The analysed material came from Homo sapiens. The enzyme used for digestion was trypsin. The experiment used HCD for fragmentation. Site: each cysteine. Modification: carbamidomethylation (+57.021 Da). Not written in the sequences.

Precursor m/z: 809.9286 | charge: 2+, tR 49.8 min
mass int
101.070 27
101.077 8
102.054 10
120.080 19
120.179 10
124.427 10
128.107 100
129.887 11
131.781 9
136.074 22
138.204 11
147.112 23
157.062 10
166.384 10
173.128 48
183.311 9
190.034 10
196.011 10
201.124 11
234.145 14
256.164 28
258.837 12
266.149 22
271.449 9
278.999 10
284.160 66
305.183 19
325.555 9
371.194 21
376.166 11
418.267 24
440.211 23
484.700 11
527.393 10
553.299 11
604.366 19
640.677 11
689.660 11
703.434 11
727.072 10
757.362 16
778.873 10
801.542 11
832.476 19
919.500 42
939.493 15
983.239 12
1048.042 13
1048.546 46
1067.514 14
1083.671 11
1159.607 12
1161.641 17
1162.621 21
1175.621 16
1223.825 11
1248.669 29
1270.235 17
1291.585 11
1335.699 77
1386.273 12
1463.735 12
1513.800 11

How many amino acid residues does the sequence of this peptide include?
It has 15 residues.

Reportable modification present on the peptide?
Yes. To be listed: acetylation on the N-terminus.

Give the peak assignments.
147.112 y1+; 234.145 y2+; 305.183 y3+; 418.267 y4+; 604.366 y6+; 703.434 y7+; 832.476 y8+; 919.500 y9+; 1048.546 y10+; 1161.641 y11+; 1248.669 y12+; 1335.699 y13+; 1463.735 y14+; 284.160 b2+; 371.194 b3+; 266.149 b2-H2O+; 440.211 b4-H2O+; 553.299 b5-H2O+; 128.107 a1+; 256.164 a2+; 173.128 int SL-CO; 201.124 int SL; 101.070 immonium Q; 102.054 immonium E

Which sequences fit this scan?
[+42.0106]-LQSSLESEVSVLASK (confidence 99%)

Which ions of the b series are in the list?
b2 and b3.

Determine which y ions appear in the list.
y1, y2, y3, y4, y6, y7, y8, y9, y10, y11, y12, y13 and y14.

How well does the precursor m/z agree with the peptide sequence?
Referenced to the computed m/z of 809.9303, the error is -2.2 ppm.